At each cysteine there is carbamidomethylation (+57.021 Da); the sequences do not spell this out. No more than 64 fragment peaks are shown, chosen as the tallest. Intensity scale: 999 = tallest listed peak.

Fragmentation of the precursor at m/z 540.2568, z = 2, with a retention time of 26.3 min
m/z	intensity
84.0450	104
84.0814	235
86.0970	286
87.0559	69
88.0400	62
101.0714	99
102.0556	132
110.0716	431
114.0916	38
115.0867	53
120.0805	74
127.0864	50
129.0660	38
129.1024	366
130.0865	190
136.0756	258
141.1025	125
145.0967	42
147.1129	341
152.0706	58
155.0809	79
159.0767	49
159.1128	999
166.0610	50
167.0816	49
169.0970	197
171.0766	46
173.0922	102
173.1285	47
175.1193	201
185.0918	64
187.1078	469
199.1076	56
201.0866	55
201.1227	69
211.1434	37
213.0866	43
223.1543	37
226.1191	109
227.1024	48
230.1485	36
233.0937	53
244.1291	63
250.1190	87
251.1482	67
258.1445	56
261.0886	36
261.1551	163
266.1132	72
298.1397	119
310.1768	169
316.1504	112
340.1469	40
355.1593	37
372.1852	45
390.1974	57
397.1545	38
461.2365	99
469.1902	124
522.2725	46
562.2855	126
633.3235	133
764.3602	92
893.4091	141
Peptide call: SVEMATAENK (99%)
Modified residues: none; Monoisotopic mass: 1078.4965 Da; Bond coverage: 8 of 9; Organism: Caenorhabditis elegans; Order not shown by the fragments: S1-V2
Fragment ions:
- a2, 159.1128
- b2, 187.1078
- y1-H2O, 129.1024
- y1, 147.1129
- immonium K-NH3, 84.0814
- b2-H2O, 169.0970
- y1-NH3, 130.0865
- y2, 261.1551
- y8, 893.4091
- y6, 633.3235
- immonium E, 102.0556
- y5, 562.2855
- b3-H2O, 298.1397
- b3, 316.1504
- immonium E-H2O, 84.0450
- int AT, 173.0922
- y4, 461.2365
- y7, 764.3602
- int AT-H2O, 155.0809
- immonium N, 87.0559
- y2-NH3, 244.1291
- y3, 390.1974
- int AE, 201.0866
- int EM-CO, 233.0937
- y3-H2O, 372.1852
- int AT-CO, 145.0967
- int EM, 261.0886

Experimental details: Species listed for the study: Caenorhabditis elegans and Homo sapiens. The peptides come from proteins digested with trypsin. Mass spectrometer: Q Exactive HF. Fragmentation method: HCD.